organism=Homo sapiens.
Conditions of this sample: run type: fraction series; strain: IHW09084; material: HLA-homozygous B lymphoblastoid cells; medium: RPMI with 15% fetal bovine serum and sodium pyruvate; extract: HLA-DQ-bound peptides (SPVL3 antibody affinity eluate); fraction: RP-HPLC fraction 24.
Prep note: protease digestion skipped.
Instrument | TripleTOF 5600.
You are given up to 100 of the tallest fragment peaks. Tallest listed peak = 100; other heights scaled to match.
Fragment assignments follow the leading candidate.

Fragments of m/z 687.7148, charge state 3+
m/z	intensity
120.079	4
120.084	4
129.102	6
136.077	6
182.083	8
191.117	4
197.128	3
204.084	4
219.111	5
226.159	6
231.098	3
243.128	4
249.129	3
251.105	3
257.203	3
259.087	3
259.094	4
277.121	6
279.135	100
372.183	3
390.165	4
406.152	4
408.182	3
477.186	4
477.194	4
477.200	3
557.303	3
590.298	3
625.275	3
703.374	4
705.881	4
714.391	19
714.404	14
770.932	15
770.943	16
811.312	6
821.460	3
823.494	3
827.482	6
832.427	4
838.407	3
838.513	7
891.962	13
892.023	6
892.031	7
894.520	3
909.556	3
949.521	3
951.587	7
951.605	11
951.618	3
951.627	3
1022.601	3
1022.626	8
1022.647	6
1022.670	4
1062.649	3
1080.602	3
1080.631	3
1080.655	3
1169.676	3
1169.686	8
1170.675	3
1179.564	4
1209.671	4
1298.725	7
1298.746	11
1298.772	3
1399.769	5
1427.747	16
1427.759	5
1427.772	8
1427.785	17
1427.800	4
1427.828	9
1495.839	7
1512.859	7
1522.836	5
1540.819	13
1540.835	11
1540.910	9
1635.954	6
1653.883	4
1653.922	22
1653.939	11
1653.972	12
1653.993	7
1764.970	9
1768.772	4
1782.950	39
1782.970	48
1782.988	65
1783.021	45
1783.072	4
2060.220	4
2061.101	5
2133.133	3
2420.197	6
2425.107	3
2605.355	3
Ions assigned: Imm-F 120.08, Imm-Y 136.08, y1 182.08, b2 226.16, y2 279.14, y3-H2O 390.17, y3 408.18, AFEE internal 477.20, b12-NH3 2+ 705.88, b12 2+ 714.40, b13 2+ 770.94, b14 2+ 827.48, b7 838.51, b8 951.61, b9 1022.63, b10 1169.69, b11 1298.75, b12 1427.79, b13-H2O 1522.84, b14-H2O 1635.95, b14 1653.97, b15-H2O 1764.97, b15 1782.99
Peptide matches:
#1 KPKKENIIAFEEIIEPY, probability 99%
Mods: none
Monoisotopic mass: 2060.1194 Da
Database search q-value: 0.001
Species: Homo sapiens